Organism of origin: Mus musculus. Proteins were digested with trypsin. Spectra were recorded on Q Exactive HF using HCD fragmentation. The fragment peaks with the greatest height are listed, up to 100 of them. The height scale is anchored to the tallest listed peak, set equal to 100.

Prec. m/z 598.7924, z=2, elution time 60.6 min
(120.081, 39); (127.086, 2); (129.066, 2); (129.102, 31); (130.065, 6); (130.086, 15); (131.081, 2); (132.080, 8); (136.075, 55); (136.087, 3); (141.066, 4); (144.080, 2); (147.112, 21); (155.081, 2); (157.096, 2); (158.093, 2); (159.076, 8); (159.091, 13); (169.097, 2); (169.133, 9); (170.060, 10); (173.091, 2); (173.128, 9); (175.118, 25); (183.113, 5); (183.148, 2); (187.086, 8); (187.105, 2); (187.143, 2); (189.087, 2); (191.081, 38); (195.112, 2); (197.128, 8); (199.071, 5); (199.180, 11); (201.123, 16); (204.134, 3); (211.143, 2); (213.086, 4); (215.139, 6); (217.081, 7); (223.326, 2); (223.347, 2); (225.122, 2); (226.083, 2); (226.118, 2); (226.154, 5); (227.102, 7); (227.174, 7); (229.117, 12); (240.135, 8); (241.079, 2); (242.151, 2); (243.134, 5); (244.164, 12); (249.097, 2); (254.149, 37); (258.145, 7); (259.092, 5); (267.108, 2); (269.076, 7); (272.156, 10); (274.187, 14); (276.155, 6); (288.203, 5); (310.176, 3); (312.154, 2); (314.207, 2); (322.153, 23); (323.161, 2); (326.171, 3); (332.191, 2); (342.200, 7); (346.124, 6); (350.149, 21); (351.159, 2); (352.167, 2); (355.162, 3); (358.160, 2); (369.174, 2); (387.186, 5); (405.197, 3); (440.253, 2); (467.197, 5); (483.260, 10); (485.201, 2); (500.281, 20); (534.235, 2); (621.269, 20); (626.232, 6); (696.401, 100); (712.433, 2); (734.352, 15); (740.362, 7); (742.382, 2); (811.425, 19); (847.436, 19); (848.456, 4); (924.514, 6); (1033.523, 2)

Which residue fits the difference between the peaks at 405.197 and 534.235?
The gap comes to 129.038. The residue that fits is glutamate (E), residue mass 129.043.

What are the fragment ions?
129.102: y1-H2O
130.086: y1-NH3
136.075: Imm-Y
147.112: y1
159.091: Imm-W
258.145: y2-H2O
276.155: y2
314.207: int. LIS
322.153: a2
346.124: int. SEE
350.149: b2
387.186: y3-H2O
405.197: y3
534.235: y4
621.269: y5
734.352: y6
847.436: y7
1033.523: y8

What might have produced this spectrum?
  YWLISEEEK [near certain, 99%]
Looks chimeric with: ASLLDPVPEVR, charge 2, m/z 598.33; its peaks: b2 159.076, y1 175.118, y2 274.187, y4 500.281, y6 696.401, y7 811.425, y8 924.514